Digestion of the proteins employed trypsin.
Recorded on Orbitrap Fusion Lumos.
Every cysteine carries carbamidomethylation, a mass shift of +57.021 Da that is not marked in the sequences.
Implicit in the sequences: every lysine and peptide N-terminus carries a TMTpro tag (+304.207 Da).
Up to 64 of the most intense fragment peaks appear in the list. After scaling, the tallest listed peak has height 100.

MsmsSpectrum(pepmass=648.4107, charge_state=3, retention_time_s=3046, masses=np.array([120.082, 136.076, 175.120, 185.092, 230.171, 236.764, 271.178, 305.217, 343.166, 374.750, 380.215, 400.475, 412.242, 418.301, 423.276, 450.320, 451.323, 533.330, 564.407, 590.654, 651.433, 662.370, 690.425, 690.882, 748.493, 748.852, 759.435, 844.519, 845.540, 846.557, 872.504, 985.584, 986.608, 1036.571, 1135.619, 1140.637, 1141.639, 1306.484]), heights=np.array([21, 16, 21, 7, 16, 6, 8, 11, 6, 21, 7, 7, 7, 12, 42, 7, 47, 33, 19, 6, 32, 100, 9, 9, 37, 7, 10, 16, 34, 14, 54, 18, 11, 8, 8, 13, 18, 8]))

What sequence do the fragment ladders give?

Precursor at m/z 648.4107 and 3+, hence neutral mass 1942.210 Da.

y-ion series, C-terminus onward, starting at 19.018 (water plus a proton):
y1 451.323: +432.305 = K(+304.21)
y2 564.407: +113.084 = L/I
y3 651.433: +87.026 = S
y4 748.493: +97.060 = P
y5 845.540: +97.047 = P
MH+ exceeds the last y ion by 1097.68, corresponding to an open gap

Series: b; read from: N-terminus; start: a proton (1.007):
b1 418.301: +417.294 = L/I with the terminal +304.21
b2 533.330: +115.029 = D
b3 662.370: +129.040 = E
b4 759.435: +97.065 = P
b5 872.504: +113.069 = L/I
b6 985.584: +113.080 = L/I

Between the cleavages of b 985.584 and y 845.540, by the precursor mass: 113.10 = L/I

This spectrum was matched to IDEPILLPPSIK, which has a computed mass of 1942.200 Da. Caveat: nothing in these steps tells L from I.

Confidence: high
Annotated peaks:
* 185.09 = internal PS
* 305.22 = whole tag
* 374.75 = y4^2
* 418.30 = b1
* 423.28 = y5^2
* 451.32 = y1
* 533.33 = b2
* 564.41 = y2
* 651.43 = y3
* 662.37 = b3
* 748.49 = y4
* 759.44 = b4
* 844.52 = a5
* 845.54 = y5
* 872.50 = b5
* 985.58 = b6